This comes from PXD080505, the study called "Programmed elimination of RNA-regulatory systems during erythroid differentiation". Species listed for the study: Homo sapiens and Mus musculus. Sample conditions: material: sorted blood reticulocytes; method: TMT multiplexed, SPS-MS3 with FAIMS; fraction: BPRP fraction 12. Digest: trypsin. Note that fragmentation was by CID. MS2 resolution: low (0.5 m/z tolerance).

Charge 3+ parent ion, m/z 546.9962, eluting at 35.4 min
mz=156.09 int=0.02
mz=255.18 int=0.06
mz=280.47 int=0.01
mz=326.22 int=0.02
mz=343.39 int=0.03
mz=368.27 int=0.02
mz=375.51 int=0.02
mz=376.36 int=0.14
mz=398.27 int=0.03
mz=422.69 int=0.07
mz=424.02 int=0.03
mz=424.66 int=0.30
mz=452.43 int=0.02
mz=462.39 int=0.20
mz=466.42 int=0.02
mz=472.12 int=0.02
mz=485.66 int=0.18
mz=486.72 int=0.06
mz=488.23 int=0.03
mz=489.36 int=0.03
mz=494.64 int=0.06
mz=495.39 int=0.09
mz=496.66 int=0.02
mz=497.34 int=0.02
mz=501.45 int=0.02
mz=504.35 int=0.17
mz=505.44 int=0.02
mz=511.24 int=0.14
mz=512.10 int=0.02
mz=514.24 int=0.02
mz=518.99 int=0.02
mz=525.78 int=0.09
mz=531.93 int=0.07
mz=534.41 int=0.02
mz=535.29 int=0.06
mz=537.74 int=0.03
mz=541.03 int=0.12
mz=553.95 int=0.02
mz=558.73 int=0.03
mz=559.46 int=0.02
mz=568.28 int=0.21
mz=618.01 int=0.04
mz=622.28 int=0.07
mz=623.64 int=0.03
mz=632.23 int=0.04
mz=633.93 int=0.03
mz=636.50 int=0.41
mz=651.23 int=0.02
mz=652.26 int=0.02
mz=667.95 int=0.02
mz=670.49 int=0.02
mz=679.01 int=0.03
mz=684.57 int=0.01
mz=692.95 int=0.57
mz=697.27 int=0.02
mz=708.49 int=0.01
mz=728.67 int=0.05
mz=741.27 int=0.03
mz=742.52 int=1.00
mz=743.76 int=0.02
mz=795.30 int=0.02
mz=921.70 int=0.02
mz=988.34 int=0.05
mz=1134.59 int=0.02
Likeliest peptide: (tmt)-K(tmt)YAAELHLVH
Confidence in the match: 99%
Monoisotopic mass: 1637.9659 Da | Cleavages seen: 5 of 9 | Order taken from the database: K1-E5
Peak assignments: 156.09 is y1; 255.18 is y2; 368.27 is y3; 511.24 is b5 2+; 568.28 is b6 2+; 636.50 is b7 2+; 424.66 is b7 3+; 692.95 is b8 2+; 462.39 is b8 3+; 742.52 is b9 2+; 495.39 is b9 3+; 541.03 is p-H2O 3+